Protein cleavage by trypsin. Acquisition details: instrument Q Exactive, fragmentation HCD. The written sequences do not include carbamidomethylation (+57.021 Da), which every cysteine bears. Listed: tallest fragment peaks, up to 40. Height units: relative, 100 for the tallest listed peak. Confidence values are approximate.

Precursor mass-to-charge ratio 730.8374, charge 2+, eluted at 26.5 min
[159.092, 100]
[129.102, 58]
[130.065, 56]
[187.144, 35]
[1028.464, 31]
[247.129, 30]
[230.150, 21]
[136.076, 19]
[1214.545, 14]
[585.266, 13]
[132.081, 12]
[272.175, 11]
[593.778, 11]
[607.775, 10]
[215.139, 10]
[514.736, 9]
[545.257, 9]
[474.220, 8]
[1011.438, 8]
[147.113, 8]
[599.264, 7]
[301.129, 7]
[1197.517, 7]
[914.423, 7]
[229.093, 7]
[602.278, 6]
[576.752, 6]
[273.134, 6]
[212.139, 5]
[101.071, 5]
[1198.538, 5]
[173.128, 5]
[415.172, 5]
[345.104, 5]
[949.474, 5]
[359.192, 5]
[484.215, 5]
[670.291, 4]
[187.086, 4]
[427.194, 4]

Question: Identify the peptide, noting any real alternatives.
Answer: TKEDAGPTNNWID
Reliability: 99%
Runners-up: nothing close

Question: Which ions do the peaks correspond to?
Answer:
  159.092 immonium W
  1028.464 b10+
  247.129 y2+
  230.150 b2+
  1214.545 b11+
  607.775 b11++
  514.736 b10++
  545.257 b5+
  474.220 b4+
  1011.438 b10-NH3+
  599.264 b11-NH3++
  301.129 internal NW
  1197.517 b11-NH3+
  914.423 b9+
  229.093 internal NN
  602.278 b6+
  273.134 internal NW-CO
  212.139 b2-H2O+
  415.172 internal NNW
  359.192 b3+
  427.194 internal PTNN

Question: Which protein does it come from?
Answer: Phosphoenolpyruvate carboxykinase [GTP] (pckG, A3DJE3, Acetivibrio thermocellus), residues 85 to 97.

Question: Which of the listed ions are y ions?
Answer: y2.